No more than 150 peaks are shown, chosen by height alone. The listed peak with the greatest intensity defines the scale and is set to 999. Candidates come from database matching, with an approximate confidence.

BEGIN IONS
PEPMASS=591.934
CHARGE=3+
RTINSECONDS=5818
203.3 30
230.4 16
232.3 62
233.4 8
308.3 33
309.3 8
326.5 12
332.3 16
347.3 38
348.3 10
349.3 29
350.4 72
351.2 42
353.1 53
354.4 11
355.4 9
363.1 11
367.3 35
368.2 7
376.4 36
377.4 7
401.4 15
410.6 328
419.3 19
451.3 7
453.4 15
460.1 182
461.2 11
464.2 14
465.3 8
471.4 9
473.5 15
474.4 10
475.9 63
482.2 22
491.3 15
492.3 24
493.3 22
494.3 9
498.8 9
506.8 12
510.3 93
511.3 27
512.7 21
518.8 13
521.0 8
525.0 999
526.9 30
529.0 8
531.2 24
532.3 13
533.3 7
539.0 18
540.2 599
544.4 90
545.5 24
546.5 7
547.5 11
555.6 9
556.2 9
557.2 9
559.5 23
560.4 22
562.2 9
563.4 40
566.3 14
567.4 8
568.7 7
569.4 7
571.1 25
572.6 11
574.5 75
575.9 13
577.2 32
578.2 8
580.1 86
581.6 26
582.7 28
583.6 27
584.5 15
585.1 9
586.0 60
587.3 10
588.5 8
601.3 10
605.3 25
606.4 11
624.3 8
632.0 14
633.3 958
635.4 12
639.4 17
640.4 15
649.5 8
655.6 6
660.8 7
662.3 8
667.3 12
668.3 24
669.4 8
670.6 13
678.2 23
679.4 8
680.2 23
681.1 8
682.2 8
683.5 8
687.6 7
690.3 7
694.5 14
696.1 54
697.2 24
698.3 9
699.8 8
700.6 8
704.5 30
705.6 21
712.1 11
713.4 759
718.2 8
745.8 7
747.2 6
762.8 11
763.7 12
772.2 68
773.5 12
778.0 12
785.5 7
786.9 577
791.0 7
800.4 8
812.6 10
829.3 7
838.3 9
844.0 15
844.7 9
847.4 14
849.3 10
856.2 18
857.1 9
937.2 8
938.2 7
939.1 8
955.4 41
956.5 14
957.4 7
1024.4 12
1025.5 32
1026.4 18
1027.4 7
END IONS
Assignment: SDFC[Carbamidomethyl]WC[Carbamidomethyl]VDK[TMT6plex]DGR
Estimated probability: 99%
Calculated mass: 1772.7813 Da | Cleavages seen: 8 of 11 | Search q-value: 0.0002 | Measured neutral mass: 1772.780 Da | Residues the ladder does not order: S1-D2, D8-K9, G11-R12
Peak annotations: {"232.3": "y2", "347.3": "y3", "410.6": "y5++", "460.1": "y6++", "540.2": "y7++", "633.3": "y8++", "786.9": "y10++", "525.0": "y10+++", "203.3": "b2", "350.4": "b3", "510.3": "b4", "955.4": "b7", "772.2": "b10++", "492.3": "b4-H2O", "511.3": "b4 M+1", "956.5": "b7 M+1"}

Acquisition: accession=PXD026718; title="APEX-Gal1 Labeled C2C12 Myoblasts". Source species: Mus musculus. Sample conditions: strain: C2C12; material: myoblast cells; treatment: APEX-galectin-1 proximity labeling; extract: streptavidin enrichment of biotinylated proteins. Protease used: trypsin. MS2 spectra: CID, acquired on Orbitrap Fusion. Fragment tolerance: 0.5 m/z.